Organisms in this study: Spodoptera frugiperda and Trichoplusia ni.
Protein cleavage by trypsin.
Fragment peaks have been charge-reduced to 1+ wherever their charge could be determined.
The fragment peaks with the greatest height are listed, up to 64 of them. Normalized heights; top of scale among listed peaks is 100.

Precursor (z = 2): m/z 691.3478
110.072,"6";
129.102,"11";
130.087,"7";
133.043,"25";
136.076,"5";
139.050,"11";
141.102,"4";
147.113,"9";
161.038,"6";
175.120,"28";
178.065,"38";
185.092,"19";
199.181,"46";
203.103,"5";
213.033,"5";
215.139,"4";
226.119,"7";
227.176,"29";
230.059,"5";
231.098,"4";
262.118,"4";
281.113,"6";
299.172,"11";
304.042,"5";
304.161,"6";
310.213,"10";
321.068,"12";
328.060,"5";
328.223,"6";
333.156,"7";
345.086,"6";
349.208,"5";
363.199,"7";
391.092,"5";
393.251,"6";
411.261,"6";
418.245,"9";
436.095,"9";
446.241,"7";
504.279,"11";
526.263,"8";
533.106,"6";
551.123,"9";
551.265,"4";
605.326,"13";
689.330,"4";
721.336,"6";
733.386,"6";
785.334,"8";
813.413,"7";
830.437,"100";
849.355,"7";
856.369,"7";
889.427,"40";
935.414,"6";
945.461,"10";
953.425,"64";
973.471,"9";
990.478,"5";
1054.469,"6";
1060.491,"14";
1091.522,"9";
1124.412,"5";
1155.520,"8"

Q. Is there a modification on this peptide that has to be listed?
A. Yes, as follows: oxidation on M8.

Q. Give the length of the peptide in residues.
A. The peptide is 13 residues long.

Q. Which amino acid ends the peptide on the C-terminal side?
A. That is lysine (K).

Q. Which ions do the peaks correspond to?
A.
y1 +K: 147.113
y3 +TT: 349.208
y5 +SD: 551.265
y7 +SM[Oxidation]: 785.334
y8 +A: 856.369
y9 +P: 953.425
y10 +T: 1054.469
y11 +T: 1155.520
b2 +LL: 227.176
b3 +T: 328.223
y1-18: 129.102
y1-17: 130.087
y7-64: 721.336
y9-64: 889.427
y9-18: 935.414
y10-64: 990.478
y11-64: 1091.522
b3-18: 310.213
b4-18: 411.261
b8-18: 813.413
a2: 199.181

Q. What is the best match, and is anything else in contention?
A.
#1 LLTTPASM[Oxidation]SDTTK, almost certain, 99%